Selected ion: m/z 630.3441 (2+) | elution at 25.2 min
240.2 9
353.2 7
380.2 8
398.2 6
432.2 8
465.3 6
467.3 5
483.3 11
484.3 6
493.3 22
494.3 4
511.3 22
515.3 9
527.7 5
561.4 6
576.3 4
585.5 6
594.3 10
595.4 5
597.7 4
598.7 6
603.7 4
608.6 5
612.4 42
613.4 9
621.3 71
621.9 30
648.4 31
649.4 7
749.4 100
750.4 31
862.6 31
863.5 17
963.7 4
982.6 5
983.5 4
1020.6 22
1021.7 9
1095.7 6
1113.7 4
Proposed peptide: [Gln->pyro-Glu]-QKGTITSEATIK
Probability correct: 99%
Alternatives: none in contention
PTMs: cyclisation to pyroglutamate on the N-terminus; Monoisotopic mass: 1258.6769 Da; Matched intensity: 81%; Bonds covered: 8 of 11; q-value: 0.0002; Residues whose order the peaks leave open: Q1-K2, A9-I11
Ion assignments:
240.2	b2
380.2	b4-H2O
398.2	b4
432.2	y4
483.3	a5
493.3	b5-H2O
511.3	b5
561.4	y5
594.3	b6-H2O
612.4	b6
613.4	b6 isotope
621.3	precursor-H2O++
648.4	y6
649.4	y6 isotope
749.4	y7
750.4	y7 isotope
862.6	y8
863.5	y8 isotope
963.7	y9
982.6	b10-H2O
1020.6	y10
1021.7	y10 isotope
1095.7	b11-H2O
1113.7	b11

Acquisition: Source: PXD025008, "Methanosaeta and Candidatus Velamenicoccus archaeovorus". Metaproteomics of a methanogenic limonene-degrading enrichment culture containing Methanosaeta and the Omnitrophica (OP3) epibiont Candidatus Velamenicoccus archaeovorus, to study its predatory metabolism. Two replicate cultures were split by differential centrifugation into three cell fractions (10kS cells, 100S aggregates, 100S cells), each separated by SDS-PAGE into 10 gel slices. Sample details: run type: fraction series; organism: Methanosaeta and Candidatus Velamenicoccus archaeovorus (enrichment culture); material: cells; medium: methanogenic medium with limonene as carbon source; extract: 10 000 S pellet (10kS cells); fraction: gel slice 01. The protease here was trypsin. Data were collected with CID fragmentation on LTQ Orbitrap Velos. Fragment tolerance: 0.5 m/z.